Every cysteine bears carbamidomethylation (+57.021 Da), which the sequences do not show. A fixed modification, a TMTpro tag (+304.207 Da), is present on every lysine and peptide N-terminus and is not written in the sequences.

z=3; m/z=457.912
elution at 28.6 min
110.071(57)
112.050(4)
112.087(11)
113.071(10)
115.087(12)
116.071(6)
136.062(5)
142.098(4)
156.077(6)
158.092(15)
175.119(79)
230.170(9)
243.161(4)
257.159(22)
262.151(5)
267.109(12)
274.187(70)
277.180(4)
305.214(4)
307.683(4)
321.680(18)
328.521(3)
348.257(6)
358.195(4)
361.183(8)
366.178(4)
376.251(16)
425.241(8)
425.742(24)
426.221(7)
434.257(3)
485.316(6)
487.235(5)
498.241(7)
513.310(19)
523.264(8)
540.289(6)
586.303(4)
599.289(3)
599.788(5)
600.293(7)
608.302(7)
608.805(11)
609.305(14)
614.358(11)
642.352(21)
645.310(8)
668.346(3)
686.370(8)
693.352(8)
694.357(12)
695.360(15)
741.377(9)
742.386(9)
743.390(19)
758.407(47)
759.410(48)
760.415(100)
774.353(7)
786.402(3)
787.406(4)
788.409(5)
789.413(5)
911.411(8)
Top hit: RHEFHGER
How sure: confident, 99%
Also possible: none in contention
Molecular formula: C53[13C]7H91N19[15N]2O16
Calculated mass: 1370.7128 Da
Bond coverage: 6 of 7
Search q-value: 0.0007
From protein: Septin-10 (SEPTIN10, Q9P0V9)
Location: 352-359
Species: Homo sapiens
Fragment assignments:
y1: 175.119
y3: 361.183
y4: 498.241
y5: 645.310
y6: 774.353
y7: 911.411
y1-NH3: 158.092
imm. H: 110.071
imm. R-NH3: 112.087
whole tag: 305.214

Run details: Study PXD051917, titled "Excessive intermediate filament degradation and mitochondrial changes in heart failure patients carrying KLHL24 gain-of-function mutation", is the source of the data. The sample derives from Homo sapiens. enzyme=trypsin. Instrument: Orbitrap Exploris 480 (fragmentation by HCD).